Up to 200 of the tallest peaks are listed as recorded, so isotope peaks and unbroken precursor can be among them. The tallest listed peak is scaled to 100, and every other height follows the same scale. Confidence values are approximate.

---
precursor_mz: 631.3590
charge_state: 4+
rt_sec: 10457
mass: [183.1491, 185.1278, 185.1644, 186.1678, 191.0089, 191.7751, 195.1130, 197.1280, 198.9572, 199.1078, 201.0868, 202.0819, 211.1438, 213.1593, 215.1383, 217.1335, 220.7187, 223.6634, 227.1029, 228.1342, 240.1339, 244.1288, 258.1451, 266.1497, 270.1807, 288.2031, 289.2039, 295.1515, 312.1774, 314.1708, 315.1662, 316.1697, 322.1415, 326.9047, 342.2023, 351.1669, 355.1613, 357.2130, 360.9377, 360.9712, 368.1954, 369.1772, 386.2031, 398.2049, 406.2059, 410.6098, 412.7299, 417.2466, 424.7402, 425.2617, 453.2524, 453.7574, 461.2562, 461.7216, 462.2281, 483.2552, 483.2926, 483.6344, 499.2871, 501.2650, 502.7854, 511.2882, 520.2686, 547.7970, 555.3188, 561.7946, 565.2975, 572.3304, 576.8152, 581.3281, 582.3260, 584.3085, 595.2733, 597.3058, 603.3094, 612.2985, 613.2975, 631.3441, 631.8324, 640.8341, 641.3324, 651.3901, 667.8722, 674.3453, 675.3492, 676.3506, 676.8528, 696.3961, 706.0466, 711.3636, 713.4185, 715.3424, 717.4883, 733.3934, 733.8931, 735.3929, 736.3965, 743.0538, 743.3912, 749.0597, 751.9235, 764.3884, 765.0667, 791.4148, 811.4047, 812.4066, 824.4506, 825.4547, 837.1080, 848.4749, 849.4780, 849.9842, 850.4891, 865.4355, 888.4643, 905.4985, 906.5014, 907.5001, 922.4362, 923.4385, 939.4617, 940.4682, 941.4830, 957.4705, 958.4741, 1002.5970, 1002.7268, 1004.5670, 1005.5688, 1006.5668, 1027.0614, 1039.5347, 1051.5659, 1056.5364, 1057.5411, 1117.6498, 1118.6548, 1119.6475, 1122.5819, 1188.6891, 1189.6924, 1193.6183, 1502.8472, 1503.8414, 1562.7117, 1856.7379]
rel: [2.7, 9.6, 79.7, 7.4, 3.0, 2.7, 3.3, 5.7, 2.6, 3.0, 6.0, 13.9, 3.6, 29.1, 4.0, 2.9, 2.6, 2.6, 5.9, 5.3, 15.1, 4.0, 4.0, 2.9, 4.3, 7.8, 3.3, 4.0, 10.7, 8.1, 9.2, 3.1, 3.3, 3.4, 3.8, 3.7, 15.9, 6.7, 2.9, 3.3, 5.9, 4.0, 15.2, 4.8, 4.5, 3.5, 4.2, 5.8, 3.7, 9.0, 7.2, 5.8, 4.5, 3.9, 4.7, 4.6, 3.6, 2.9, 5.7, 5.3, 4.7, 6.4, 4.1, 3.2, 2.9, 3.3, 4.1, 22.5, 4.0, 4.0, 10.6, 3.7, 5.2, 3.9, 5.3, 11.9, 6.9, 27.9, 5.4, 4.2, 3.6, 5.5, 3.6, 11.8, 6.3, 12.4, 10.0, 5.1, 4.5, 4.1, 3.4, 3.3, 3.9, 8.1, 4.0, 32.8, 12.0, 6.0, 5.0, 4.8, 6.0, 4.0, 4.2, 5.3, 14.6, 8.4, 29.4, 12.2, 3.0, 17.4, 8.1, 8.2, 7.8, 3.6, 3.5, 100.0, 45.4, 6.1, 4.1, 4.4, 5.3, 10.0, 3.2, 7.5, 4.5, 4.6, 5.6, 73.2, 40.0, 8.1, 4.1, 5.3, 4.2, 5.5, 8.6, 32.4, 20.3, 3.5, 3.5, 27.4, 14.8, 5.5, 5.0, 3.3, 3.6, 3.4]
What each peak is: y2+ (312.1774) | y3+ (425.2617) | y4+ (572.3304) | y5+ (735.3929) | y6+ (848.4749) | y6++ (424.7402) | y7+ (905.4985) | y7++ (453.2524) | y8+ (1004.5670) | y8++ (502.7854) | y9+ (1117.6498) | y10+ (1188.6891) | y11++ (651.3901) | y13+ (1502.8472) | y13++ (751.9235) | y18++ (1027.0614) | b2+ (213.1593) | b3+ (342.2023) | b6+ (696.3961) | b7+ (824.4506) | b7++ (412.7299) | b8++ (461.2562) | b12++ (667.8722) | y2-NH3+ (295.1515) | y7-NH3+ (888.4643) | a2+ (185.1644) | LA internal (185.1278) | PV internal (197.1280) | PE-CO internal (199.1078) | SN internal (202.0819) | PE internal (227.1029) | NL internal (228.1342) | EK-H2O internal (240.1339) | EK internal (258.1451) | IVG internal (270.1807) | SNL internal (315.1662) | PEQ internal (355.1613) | VEK internal (357.2130) | SNLA internal (386.2031) | PVSN internal (398.2049) | KPEQ internal (483.2552) | PVSNL internal (511.2882) | PVSNLA internal (582.3260) | a2+ isotope (186.1678) | SNL internal isotope (316.1697) | y7++ isotope (453.7574) | y5+ isotope (736.3965) | b7+ isotope (825.4547) | y6+ isotope (849.4780) | y6+ 2nd isotope (850.4891) | y7+ isotope (906.5014) | y7+ 2nd isotope (907.5001) | y8+ isotope (1005.5688) | y8+ 2nd isotope (1006.5668) | y9+ isotope (1118.6548) | y10+ isotope (1189.6924) | y13+ isotope (1503.8414)
Rank 1: LVEKPEQPVSNLAIVGLYFLHR 0.99
Modifications: none
Molecular formula: C118H188N30O31
Precursor mass error: +0.5 ppm
Matched intensity: 65%
Cleavages seen: 17 of 21
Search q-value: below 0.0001
Protein: Glucose-1-phosphate thymidylyltransferase, putative (CT0727, Q8KEG2)
Protein positions: 148-169
Precursor neutral mass: 2521.407 Da
Order not fixed by the main ion series: L1-V2, P5-E6, S10-N11, H21-R22
Another precursor seems to contribute: IVEGPM(+15.99)KDAVIAELVQHAADELR (4+, m/z 630.83): y2+ (288.2031) | y3+ (417.2466) | y5+ (603.3094) | y6+ (674.3453) | y7+ (811.4047) | y8+ (939.4617) | b9+ (957.4705) | b10+ (1056.5364)

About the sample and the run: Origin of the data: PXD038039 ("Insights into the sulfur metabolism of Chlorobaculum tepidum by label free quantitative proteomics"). Organism: Chlorobaculum tepidum TLS. Conditions of this sample: material: whole cell lysate; time: 40 hours post incubation. Proteins were cut into peptides with trypsin. Frag. method: HCD.